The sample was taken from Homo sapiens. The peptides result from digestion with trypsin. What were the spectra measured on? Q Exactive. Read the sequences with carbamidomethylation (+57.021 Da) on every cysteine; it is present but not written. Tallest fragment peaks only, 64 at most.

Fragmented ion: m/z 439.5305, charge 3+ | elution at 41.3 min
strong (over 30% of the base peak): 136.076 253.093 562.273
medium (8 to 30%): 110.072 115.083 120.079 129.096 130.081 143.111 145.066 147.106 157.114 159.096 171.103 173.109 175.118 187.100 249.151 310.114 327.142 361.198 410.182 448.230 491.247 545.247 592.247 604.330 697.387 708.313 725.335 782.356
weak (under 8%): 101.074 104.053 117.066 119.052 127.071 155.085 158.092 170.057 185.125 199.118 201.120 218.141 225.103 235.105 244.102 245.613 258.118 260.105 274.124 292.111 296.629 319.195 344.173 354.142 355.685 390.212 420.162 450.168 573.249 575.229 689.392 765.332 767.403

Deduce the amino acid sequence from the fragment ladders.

The precursor's neutral mass is 1315.570 Da, given m/z 439.5305 and charge 3+.

We read the y series from the C-terminus, starting from water plus a proton (19.018):
y1 175.118: +156.100 = R
y2 361.198: +186.080 = W
y3 448.230: +87.032 = S
y4 562.273: +114.043 = N
y5 725.335: +163.062 = Y
y6 782.356: +57.021 = G
From the end of the y ladder to the whole peptide (MH+): 534.22 = residues left unassigned

b ladder (N-terminus first), start = proton (1.007):
b2 253.093: +252.086 = maybe D + H; order not shown
b3 310.114: +57.021 = G
b ion 592.247: +282.133 = residues left unassigned

Joining the ladders at b 310.114 and y 782.356: 225.11 = maybe P + Q; order not shown

Putting the steps together: <gap 252.086>G<gap 225.11>GYNSWR. This is not a full sequence.

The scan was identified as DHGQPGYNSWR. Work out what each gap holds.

252.086 = DH (calculated 252.086)
225.11 = QP (calculated 225.111)
Total: 1315.569 Da calculated, 1315.570 Da from the precursor.

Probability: 99%
Fragment ions: 136.076 imm Y; 562.273 y4; 253.093 b2; 592.247 b6; 448.230 y3; 725.335 y5; 175.118 y1; 545.247 y4-NH3; 110.072 imm H; 310.114 b3; 782.356 y6; 708.313 y5-NH3; 361.198 y2; 296.629 b6++; 765.332 y6-NH3; 344.173 y2-NH3; 420.162 b4-H2O; 158.092 y1-NH3